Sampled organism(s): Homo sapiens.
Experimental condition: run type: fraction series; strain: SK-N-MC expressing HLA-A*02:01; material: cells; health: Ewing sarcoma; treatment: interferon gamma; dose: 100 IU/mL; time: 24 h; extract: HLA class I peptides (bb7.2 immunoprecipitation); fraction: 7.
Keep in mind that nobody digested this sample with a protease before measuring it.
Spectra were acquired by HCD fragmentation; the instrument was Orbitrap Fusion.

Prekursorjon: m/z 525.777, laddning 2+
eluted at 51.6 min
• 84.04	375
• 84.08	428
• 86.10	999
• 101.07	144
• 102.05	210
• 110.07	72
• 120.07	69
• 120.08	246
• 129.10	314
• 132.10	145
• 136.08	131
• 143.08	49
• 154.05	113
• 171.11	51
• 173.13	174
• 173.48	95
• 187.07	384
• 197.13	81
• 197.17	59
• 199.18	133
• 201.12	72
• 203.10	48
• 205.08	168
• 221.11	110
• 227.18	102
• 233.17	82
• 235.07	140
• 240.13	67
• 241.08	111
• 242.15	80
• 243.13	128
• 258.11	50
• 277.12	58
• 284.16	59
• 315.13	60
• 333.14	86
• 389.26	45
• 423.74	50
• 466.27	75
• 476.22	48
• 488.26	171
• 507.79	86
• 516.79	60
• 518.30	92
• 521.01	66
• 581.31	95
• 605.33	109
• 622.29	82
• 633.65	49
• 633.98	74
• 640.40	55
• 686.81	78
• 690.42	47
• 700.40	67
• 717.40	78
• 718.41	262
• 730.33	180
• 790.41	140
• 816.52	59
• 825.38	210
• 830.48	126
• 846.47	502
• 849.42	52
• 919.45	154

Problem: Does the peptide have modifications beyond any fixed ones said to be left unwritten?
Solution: None.

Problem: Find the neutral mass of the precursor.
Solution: It is 1049.539 Da, since (m/z − 1.00728) × 2 gives that value.

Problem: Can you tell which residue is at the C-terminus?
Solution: G (glycine).

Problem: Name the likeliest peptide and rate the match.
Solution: KLFESIQEG (confidence 0.99)

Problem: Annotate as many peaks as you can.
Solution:
* 84.04 = imm E-H2O
* 84.08 = imm K-NH3
* 86.10 = imm L/I
* 101.07 = imm Q
* 102.05 = imm E
* 120.08 = imm F
* 187.07 = y2-H2O
* 205.08 = y2
* 315.13 = y3-H2O
* 333.14 = y3
* 389.26 = b3
* 423.74 = b7++
* 488.26 = b8++
* 518.30 = b4
* 605.33 = b5
* 690.42 = a6
* 700.40 = b6-H2O
* 718.41 = b6
* 846.47 = b7

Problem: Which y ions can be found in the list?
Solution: y2 and y3.

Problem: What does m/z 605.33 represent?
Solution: The ion observed at m/z 605.33 is b5. It represents the first 5 residues (KLFES), charge 1+.